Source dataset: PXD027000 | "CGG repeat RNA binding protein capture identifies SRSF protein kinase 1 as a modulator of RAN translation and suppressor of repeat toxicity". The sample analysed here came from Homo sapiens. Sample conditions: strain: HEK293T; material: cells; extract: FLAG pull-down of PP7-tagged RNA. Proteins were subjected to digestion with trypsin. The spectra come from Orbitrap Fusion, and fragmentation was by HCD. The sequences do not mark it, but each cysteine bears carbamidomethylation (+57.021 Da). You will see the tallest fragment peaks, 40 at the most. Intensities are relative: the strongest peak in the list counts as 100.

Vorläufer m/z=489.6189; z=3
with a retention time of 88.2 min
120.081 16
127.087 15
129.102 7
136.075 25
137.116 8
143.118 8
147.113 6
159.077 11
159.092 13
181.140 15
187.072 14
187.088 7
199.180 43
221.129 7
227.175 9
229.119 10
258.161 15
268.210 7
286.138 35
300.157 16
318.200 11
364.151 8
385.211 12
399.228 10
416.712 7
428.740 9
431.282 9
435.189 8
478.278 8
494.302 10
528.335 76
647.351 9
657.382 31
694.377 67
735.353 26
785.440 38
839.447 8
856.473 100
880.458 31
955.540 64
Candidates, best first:
1) ILDAVVAQEPLHR[+6.0201] (99%)
Mods: a heavy SILAC label on R13
Elemental formula: C59[13C]6H109N19O19
Theoretical neutral mass: 1465.8348 Da
Mass error: +0.0 ppm
Intensity explained: 64%
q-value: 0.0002
Protein match: 116 kDa U5 small nuclear ribonucleoprotein component (EFTUD2, Q15029)
Location: 791-803
Organism: Homo sapiens
Stretches of unproven order: D3-V5
Peak assignments: 159.08 [internal DA-CO] | 181.14 [y1] | 187.07 [internal DA] | 199.18 [a2] | 227.18 [b2] | 229.12 [internal LD] | 286.14 [internal DAV] | 300.16 [internal LDA] | 318.20 [y2] | 385.21 [internal DAVV] | 428.74 [y7++] | 431.28 [y3] | 478.28 [y8++] | 494.30 [b5-H2O] | 528.34 [y4] | 657.38 [y5] | 785.44 [y6] | 839.45 [y7-NH3] | 856.47 [y7] | 955.54 [y8]